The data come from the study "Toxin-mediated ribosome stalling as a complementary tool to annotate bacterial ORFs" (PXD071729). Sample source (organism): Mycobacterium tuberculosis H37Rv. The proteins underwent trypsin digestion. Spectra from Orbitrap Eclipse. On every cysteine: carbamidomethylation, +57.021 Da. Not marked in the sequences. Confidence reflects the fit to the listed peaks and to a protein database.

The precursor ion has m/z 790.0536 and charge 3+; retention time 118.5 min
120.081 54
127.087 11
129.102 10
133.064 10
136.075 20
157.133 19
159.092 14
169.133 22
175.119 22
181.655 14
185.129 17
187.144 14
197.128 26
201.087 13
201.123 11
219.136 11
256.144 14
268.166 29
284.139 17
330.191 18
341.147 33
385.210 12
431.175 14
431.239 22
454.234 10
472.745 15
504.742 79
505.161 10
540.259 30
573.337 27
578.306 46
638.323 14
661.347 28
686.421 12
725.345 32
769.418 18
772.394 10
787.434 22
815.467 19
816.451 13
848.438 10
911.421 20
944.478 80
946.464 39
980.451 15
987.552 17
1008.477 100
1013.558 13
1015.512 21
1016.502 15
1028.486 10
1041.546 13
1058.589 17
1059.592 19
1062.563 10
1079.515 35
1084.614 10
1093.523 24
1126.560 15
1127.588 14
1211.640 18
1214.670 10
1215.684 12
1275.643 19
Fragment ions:
175.119: y1
431.239: y5
578.306: y6
725.345: y7
911.421: y8
1008.477: y9
504.742: y9^2+
1079.515: y10
540.259: y10^2+
1275.643: y12
638.323: y12^2+
185.129: b2
385.210: b4
946.464: b9
1093.523: b10
661.347: y7-64
944.478: y9-64
472.745: y9-64^2+
1015.512: y10-64
1211.640: y12-64
157.133: a2
169.133: int PV-28
197.128: int PV
201.087: int AE
256.144: int PW-28
268.166: int PVA
284.139: int PW
431.175: int PWM[Oxidation]
120.081: imm. F
159.092: imm. W
Putative peptide: ALAEIDEFGFPVAPWM[Oxidation]FGAAGR
Estimated confidence: 99%
Modifications: oxidation on M16
Calculated monoisotopic mass: 2367.1358 Da
Mass error: +1.3 ppm
Explained intensity: 64%
Bond coverage: 11 of 21
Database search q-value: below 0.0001
From protein: propanoyl-CoA C-acyltransferase (ltp1, O33332)
Position in protein: 141-162
Organism: Mycobacterium tuberculosis
Precursor neutral mass: 2367.139 Da
Order not fixed by the main ion series: A1-L2, A3-E4, I5-G9, P11-V12, G18-G21